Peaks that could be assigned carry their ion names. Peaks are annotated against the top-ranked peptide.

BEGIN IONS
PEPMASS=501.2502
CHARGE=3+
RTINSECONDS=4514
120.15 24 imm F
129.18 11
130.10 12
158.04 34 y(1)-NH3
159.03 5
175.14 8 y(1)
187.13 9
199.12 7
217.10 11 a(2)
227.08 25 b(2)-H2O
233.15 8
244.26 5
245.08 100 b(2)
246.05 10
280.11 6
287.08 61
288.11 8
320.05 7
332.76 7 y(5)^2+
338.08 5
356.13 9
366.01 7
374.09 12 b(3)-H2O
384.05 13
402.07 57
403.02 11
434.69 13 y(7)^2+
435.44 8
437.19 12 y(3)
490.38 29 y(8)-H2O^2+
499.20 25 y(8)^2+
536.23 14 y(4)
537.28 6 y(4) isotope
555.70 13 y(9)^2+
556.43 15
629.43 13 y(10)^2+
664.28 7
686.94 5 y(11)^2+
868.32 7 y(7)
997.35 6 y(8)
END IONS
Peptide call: EDFIEGFKVFDR [near certain, 99%]
Mods: none
Elemental formula: C70H100N16O21
Share of listed intensity explained: 56%
Protein: EF-hand domain-containing protein (A0A913X7K1)
Neutral mass: 1500.729 Da
Residues the ladder does not order: G6-F7, F10-D11

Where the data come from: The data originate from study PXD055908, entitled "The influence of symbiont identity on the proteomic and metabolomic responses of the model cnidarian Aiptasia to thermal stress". Sample source (organism): Exaiptasia diaphana. Conditions of this sample: material: host tissue fraction (symbionts removed). The enzyme used for digestion was trypsin. Fragmentation: HCD; instrument: Orbitrap Fusion Lumos. Fragments were measured at unit resolution, so match them within 0.5 m/z.